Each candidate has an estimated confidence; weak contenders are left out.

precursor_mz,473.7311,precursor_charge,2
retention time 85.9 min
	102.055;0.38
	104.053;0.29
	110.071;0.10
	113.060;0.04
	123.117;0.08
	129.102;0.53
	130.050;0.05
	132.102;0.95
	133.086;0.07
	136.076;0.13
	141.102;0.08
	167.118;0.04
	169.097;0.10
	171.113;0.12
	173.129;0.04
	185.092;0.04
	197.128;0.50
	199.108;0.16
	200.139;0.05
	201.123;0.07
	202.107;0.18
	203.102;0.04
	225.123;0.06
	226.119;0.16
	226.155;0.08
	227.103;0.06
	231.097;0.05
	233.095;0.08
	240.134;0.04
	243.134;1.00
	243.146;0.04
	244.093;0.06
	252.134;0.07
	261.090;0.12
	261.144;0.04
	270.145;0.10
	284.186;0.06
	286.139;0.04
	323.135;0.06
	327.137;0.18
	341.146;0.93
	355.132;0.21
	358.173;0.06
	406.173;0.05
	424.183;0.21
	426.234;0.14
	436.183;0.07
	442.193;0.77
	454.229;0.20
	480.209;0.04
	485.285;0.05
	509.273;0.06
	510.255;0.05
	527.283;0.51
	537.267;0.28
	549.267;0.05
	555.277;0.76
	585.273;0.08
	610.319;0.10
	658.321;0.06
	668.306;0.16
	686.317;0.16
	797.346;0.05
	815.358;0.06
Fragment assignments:
* 132.102 = y_1
* 261.144 = y_2
* 199.108 = b_2
* 270.145 = b_3
* 442.193 = b_5
* 555.277 = b_6
* 686.317 = b_7
* 815.358 = b_8
* 243.134 = y_2-18
* 252.134 = b_3-18
* 424.183 = b_5-18
* 537.267 = b_6-18
* 668.306 = b_7-18
* 797.346 = b_8-18
* 171.113 = a_2
* 527.283 = a_6
* 658.321 = a_7
* 141.102 = internal PA-28
* 169.097 = internal PA
* 226.119 = internal PAG
* 233.095 = internal ME-28
* 244.093 = internal AGD
* 261.090 = internal ME
* 286.139 = internal GDI
* 341.146 = internal PAGD
* 454.229 = internal PAGDI
* 585.273 = internal PAGDIM
* 102.055 = imm. E
* 104.053 = imm. M
Leading candidate: TPAGDIMEL, confident
Theoretical neutral mass: 945.4477 Da; Precursor error: -0.1 ppm; Share of listed intensity explained: 69%; Bonds covered: 6 of 8; Organism: Homo sapiens; Neutral mass: 945.448 Da; Order taken from the database: T1-P2, G4-D5

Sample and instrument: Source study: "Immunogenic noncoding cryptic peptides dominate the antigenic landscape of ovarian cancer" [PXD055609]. Sampled organism(s): Homo sapiens. The study asks whether HLA class I presents immunogenic cryptic peptides from noncoding genomic regions in ovarian cancer. HLA-I immunopeptidomics combined with RNA sequencing was applied to five metastatic ovarian tumors, and prioritized cryptic peptides were tested for stimulation of autologous CD8+ T cells. Conditions of this sample: clinical group: metastatic ovarian cancer; extract: HLA class I immunopeptidome. Enzyme: none (no digestion step). Tandem mass spectra were obtained on Orbitrap Eclipse by means of HCD fragmentation.